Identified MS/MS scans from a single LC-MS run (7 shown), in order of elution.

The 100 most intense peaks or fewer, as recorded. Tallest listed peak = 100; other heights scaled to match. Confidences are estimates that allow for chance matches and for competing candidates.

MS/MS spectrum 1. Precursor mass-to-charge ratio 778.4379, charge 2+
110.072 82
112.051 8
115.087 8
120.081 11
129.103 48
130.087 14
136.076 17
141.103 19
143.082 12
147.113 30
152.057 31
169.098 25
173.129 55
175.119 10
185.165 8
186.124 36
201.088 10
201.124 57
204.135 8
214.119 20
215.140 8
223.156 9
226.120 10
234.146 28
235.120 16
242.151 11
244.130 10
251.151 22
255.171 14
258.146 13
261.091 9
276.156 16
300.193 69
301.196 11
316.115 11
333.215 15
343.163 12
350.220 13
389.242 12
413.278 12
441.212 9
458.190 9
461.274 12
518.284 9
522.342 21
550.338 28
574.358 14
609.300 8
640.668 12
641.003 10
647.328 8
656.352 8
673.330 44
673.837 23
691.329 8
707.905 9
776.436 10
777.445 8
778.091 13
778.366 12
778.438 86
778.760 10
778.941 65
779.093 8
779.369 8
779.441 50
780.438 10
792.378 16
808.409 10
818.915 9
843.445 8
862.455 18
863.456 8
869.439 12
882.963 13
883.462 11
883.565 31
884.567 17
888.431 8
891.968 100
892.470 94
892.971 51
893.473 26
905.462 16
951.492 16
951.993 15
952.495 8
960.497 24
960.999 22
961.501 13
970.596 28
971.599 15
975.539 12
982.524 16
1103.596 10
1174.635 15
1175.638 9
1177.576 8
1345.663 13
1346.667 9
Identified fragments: 147.113 -> y1+, 234.146 -> y2+, 333.215 -> y3+, 461.274 -> y4+, 574.358 -> y5+, 883.565 -> y8+, 970.596 -> y9+, 143.082 -> b2+, 214.119 -> b3+, 343.163 -> b4+, 458.190 -> b5+, 869.439 -> b9+, 982.524 -> b10+, 129.103 -> y1-H2O+, 130.087 -> y1-NH3+, 115.087 -> a2+, 186.124 -> a3+, 778.438 -> precursor++, 316.115 -> int(AED), 778.941 -> precursor++ isotope, 779.441 -> precursor++ 2nd isotope, 884.567 -> y8+ isotope, 971.599 -> y9+ isotope
Interpretation: AAAEDKSPVILQVSK 99%
Modified residues: none
Formula: C68H118N18O23
Calculated mass: 1554.8617 Da
Mass error: -0.3 ppm

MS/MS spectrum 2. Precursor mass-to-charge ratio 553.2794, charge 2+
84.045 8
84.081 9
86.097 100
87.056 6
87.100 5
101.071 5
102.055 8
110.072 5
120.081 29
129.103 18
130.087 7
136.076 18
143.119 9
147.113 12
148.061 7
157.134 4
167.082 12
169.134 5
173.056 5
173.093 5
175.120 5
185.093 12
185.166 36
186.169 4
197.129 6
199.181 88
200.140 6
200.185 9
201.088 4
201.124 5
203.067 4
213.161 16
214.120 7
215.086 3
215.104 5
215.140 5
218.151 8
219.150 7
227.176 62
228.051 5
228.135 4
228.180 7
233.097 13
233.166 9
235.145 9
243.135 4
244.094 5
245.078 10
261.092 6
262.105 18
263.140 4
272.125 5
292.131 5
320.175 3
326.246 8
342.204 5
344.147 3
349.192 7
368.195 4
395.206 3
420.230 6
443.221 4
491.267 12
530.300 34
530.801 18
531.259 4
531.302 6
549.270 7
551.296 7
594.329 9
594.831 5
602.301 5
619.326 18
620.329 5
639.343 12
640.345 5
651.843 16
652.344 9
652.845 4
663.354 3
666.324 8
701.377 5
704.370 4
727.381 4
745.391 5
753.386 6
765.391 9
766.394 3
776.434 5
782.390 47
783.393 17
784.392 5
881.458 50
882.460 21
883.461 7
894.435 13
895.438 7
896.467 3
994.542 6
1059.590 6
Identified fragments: 148.061 -> y1+, 262.105 -> y2+, 549.270 -> b5+, 745.391 -> b7+, 244.094 -> y2-H2O+, 245.078 -> y2-NH3+, 344.147 -> y3-NH3+, 368.195 -> b4-H2O+, 531.259 -> b5-H2O+, 727.381 -> b7-H2O+, 101.071 -> a1+, 84.045 -> imm. E-H2O, 87.056 -> imm. N, 102.055 -> imm. E, 136.076 -> imm. Y
Interpretation: QASVYPVVNE 90%
Modified residues: none
Formula: C49H76N12O17
Calculated mass: 1104.5451 Da
Mass error: -0.8 ppm

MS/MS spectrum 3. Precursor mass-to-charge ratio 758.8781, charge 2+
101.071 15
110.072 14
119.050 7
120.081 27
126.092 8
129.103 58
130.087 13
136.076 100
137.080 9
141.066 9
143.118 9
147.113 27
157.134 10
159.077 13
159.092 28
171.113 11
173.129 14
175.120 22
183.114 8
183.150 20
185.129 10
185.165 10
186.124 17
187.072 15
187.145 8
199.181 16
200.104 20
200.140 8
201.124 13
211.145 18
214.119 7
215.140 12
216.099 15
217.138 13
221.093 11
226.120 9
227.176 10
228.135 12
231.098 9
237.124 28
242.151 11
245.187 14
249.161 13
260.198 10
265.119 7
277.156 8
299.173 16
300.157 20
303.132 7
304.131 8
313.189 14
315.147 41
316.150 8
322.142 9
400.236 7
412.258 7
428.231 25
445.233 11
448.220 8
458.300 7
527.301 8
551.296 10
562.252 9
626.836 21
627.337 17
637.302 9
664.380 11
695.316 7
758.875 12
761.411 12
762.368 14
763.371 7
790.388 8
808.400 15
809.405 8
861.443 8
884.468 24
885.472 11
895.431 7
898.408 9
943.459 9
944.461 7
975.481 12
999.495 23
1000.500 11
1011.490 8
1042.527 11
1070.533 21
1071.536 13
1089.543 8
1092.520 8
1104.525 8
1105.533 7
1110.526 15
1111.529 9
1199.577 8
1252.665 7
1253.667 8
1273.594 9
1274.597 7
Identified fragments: 147.113 -> y1+, 562.252 -> y5+, 762.368 -> y7+, 861.443 -> y8+, 975.481 -> y9+, 1104.525 -> y10+, 187.072 -> b2+, 300.157 -> b3+, 1070.533 -> b10+, 1199.577 -> b11+, 129.103 -> y1-H2O+, 130.087 -> y1-NH3+, 186.124 -> y2-H2O+, 159.077 -> a2+, 763.371 -> y7+ isotope, 1071.536 -> b10+ isotope, 1105.533 -> y10+ isotope
Interpretation: DALLENVTVDENGK 90%
Modified residues: none
Formula: C63H105N17O26
Calculated mass: 1515.7417 Da
Mass error: -0.0 ppm

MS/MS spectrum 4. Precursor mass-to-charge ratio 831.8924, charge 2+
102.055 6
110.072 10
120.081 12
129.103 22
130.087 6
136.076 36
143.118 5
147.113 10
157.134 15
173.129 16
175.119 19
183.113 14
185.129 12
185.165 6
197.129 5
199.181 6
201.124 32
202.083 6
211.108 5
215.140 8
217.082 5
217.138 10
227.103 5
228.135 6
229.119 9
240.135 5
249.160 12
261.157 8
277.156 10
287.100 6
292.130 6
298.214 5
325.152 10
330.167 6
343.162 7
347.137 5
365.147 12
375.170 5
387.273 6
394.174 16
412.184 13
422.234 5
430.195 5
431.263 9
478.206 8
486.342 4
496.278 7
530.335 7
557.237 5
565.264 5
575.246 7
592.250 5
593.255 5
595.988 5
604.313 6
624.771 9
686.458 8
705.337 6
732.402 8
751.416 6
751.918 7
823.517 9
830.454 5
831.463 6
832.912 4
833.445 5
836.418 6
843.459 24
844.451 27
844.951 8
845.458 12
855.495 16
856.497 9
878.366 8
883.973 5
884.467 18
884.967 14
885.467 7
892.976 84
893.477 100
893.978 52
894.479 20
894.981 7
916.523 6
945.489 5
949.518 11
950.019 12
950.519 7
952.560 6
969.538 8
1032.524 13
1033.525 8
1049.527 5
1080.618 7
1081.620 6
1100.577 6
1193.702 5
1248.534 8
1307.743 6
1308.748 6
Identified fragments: 147.113 -> y1+, 261.157 -> y2+, 431.263 -> y4+, 530.335 -> y5+, 855.495 -> y8+, 969.538 -> y9+, 1100.577 -> y10+, 287.100 -> b3+, 129.103 -> y1-H2O+, 130.087 -> y1-NH3+, 102.055 -> imm. E, 120.081 -> imm. F, 856.497 -> y8+ isotope
Interpretation: GNDEFMNPEVVAVNK 90%
Modified residues: none
Formula: C71H111N19O25S
Calculated mass: 1661.7719 Da
Mass error: -1.0 ppm

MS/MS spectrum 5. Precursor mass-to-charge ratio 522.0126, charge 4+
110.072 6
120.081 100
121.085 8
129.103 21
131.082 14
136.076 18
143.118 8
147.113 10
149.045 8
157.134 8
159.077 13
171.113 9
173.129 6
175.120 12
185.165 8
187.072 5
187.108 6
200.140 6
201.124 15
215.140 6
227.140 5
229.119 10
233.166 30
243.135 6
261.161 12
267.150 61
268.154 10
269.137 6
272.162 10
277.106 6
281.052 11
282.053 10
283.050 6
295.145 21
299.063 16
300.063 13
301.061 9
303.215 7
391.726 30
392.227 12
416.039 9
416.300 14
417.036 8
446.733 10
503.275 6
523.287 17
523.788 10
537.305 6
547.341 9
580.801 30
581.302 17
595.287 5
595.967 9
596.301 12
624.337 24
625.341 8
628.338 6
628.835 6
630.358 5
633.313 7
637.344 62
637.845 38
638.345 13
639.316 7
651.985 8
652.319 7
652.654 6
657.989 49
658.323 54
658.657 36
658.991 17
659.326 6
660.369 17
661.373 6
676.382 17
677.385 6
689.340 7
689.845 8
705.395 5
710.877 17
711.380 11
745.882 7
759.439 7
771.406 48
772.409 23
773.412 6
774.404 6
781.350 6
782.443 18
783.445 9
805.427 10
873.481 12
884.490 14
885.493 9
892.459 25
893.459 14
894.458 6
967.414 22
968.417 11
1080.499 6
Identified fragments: 175.120 -> y1+, 303.215 -> y2+, 416.300 -> y3+, 547.341 -> y4+, 676.382 -> y5+, 805.427 -> y6+, 892.459 -> y7+, 446.733 -> y7++, 503.275 -> y8++, 689.340 -> y12++, 745.882 -> y13++, 595.967 -> y16+++, 657.989 -> y18+++, 171.113 -> b2+, 595.287 -> b6+, 1080.499 -> b11+, 200.140 -> y3-NH3++, 143.118 -> a2+, 272.162 -> a3+, 110.072 -> imm. H, 596.301 -> y16+++ isotope, 658.323 -> y18+++ isotope, 658.657 -> y18+++ 2nd isotope, 658.991 -> y18+++ 3rd isotope, 677.385 -> y5+ isotope, 689.845 -> y12++ isotope, 893.459 -> y7+ isotope, 894.458 -> y7+ 2nd isotope
Interpretation: IGETGHIDAADISEEMLKR 99%
Modified residues: none
Formula: C87H145N25O32S
Calculated mass: 2084.0208 Da
Mass error: +0.2 ppm

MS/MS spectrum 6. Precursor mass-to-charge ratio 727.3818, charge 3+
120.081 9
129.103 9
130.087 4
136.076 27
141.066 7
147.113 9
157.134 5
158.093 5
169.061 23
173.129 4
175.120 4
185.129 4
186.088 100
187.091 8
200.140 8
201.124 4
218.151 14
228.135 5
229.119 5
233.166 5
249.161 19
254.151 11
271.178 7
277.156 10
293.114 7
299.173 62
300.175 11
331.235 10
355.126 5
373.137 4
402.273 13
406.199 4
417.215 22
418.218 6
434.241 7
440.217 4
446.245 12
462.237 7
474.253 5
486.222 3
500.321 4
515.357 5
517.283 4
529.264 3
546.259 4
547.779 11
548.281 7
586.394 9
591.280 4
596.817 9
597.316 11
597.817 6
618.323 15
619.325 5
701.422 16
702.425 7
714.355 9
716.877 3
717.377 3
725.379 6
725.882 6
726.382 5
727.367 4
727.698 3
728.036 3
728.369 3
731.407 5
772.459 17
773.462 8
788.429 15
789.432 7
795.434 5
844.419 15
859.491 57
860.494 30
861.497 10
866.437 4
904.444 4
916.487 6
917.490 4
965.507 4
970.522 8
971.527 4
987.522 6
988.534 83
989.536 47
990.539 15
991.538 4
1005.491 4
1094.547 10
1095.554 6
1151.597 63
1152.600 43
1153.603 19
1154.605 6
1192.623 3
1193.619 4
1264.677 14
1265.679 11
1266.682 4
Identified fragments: 175.120 -> y1+, 618.323 -> y6+, 731.407 -> y7+, 788.429 -> y8+, 916.487 -> y9+, 987.522 -> y10+, 866.437 -> b8+, 965.507 -> b9+, 1094.547 -> b10+, 547.779 -> b10++, 1193.619 -> b11+, 597.316 -> b11++, 725.379 -> b14++, 158.093 -> y1-NH3+, 474.253 -> b9-H2O++, 548.281 -> b10++ isotope, 597.817 -> b11++ isotope, 619.325 -> y6+ isotope, 725.882 -> b14++ isotope, 726.382 -> b14++ 2nd isotope, 789.432 -> y8+ isotope, 917.490 -> y9+ isotope, 1095.554 -> b10+ isotope
Interpretation: RPGEPDLTVEVAQGIGADTVR 90%
Modified residues: none
Formula: C92H154N28O33
Calculated mass: 2179.1233 Da
Mass error: +0.1 ppm

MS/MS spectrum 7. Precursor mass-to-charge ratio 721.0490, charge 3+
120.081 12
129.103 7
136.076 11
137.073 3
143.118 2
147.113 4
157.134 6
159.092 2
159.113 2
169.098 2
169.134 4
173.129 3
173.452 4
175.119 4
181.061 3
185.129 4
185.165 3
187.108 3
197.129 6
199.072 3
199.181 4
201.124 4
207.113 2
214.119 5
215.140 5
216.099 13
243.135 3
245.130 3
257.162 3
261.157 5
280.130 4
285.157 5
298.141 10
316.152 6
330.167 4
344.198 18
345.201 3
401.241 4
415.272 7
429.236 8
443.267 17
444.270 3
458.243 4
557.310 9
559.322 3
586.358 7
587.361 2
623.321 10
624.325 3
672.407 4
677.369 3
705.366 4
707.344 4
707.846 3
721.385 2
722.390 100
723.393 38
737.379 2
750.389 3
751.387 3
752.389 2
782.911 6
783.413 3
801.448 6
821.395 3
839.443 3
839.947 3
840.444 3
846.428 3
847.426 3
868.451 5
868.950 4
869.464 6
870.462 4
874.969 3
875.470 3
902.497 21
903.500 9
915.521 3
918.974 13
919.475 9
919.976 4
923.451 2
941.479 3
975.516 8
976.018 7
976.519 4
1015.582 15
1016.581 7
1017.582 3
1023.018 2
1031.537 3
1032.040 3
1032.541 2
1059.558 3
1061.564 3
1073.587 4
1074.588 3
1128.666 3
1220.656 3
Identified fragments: 147.113 -> y1+, 586.358 -> y5+, 915.521 -> y8+, 1073.587 -> y10+, 1220.656 -> y11+, 782.911 -> y15++, 839.443 -> y16++, 874.969 -> y17++, 1031.537 -> y21++, 214.119 -> b3+, 285.157 -> b4+, 1023.018 -> y21-NH3++, 129.103 -> a2+, 257.162 -> a4+, 120.081 -> imm. F, 587.361 -> y5+ isotope, 783.413 -> y15++ isotope, 839.947 -> y16++ isotope, 840.444 -> y16++ 2nd isotope, 875.470 -> y17++ isotope, 1032.040 -> y21++ isotope, 1032.541 -> y21++ 2nd isotope, 1074.588 -> y10+ isotope
Interpretation: VGGAQAIAAMAFGTESIPKVDK 99%
Modified residues: none
Formula: C95H157N25O30S
Calculated mass: 2160.1249 Da
Mass error: +0.1 ppm

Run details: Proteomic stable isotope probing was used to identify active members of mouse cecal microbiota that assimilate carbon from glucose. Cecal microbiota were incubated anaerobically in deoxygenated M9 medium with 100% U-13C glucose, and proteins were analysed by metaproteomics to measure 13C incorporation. Sample conditions: organism: mouse cecal microbiota; treatment: 100% U-13C glucose labelling; medium: deoxygenated M9 medium with 0.3 g/L sodium thioglycolate; setting: anaerobic incubation. The proteins were cleaved with trypsin. The peptide ions were fragmented by HCD; the mass spectrometer was Orbitrap Fusion Lumos.